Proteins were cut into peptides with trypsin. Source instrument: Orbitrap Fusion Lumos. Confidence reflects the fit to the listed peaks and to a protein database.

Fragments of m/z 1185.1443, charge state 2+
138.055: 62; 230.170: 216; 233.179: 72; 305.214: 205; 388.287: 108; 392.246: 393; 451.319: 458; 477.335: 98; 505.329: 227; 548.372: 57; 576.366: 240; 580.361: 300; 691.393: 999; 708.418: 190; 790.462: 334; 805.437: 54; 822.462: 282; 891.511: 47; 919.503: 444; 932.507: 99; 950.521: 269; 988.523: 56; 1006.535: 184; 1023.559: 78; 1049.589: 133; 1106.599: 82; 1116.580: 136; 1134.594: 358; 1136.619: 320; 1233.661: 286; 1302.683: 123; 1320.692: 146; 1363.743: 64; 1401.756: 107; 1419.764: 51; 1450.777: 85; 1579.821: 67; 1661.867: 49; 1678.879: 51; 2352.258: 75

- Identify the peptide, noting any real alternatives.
  [TMTpro]-SLADVESQVSVQNQEK[TMTpro]
Estimated confidence: 0.99
Alternative assignments: n/a

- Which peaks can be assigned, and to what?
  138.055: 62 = unknown; 230.170: 216 = unknown; 233.179: 72 = unknown; 305.214: 205 = whole tag; 388.287: 108 = unknown; 392.246: 393 = b1; 451.319: 458 = y1; 477.335: 98 = a2; 505.329: 227 = b2; 548.372: 57 = a3; 576.366: 240 = b3; 580.361: 300 = y2; 691.393: 999 = b4; 708.418: 190 = y3; 790.462: 334 = b5; 805.437: 54 = y4-NH3; 822.462: 282 = y4; 891.511: 47 = a6; 919.503: 444 = b6; 932.507: 99 = y5-H2O; 950.521: 269 = y5; 988.523: 56 = b7-H2O; 1006.535: 184 = b7; 1023.559: 78 = unknown; 1049.589: 133 = y6; 1106.599: 82 = a8; 1116.580: 136 = b8-H2O; 1134.594: 358 = b8; 1136.619: 320 = y7; 1233.661: 286 = b9; 1302.683: 123 = b10-H2O; 1320.692: 146 = b10; 1363.743: 64 = y9; 1401.756: 107 = b11-H2O; 1419.764: 51 = b11; 1450.777: 85 = y10; 1579.821: 67 = y11; 1661.867: 49 = b13; 1678.879: 51 = y12; 2352.258: 75 = unknown

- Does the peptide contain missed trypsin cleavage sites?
  None were missed.

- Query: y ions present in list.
  y1, y2, y3, y4, y5, y6, y7, y9, y10, y11 and y12.

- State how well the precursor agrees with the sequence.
  The m/z should be 1185.1438 in theory, so the error is +0.4 ppm.

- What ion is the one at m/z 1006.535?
  The peak at m/z 1006.535 comes from b7, that is, the first 7 residues (SLADVES), charge 1+.